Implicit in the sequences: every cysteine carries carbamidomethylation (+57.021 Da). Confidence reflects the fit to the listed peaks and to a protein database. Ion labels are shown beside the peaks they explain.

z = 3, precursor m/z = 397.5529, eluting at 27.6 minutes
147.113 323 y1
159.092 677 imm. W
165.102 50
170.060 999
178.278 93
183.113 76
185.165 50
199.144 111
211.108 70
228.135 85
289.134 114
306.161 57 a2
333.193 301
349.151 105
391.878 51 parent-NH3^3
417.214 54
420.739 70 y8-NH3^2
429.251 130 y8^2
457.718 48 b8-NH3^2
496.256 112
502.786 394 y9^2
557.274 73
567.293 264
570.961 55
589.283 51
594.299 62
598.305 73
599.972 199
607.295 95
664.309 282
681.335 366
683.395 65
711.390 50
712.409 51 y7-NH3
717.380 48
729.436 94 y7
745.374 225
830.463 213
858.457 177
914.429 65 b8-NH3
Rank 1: WFQARANGLK
P(correct): 90%
Mods: none | Theoretical neutral mass: 1189.6356 Da | Bonds covered: 4 of 9 | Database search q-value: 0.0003 | Neutral mass: 1189.637 Da | Order not fixed by the main ion series: A4-L9

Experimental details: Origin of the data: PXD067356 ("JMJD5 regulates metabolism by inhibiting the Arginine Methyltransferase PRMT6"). Organisms in this study: Homo sapiens and Mus musculus. Recorded for this sample: genotype: JMJD5 wild type. Proteins were subjected to digestion with trypsin. Instrument and fragmentation method: Orbitrap Fusion Lumos, HCD.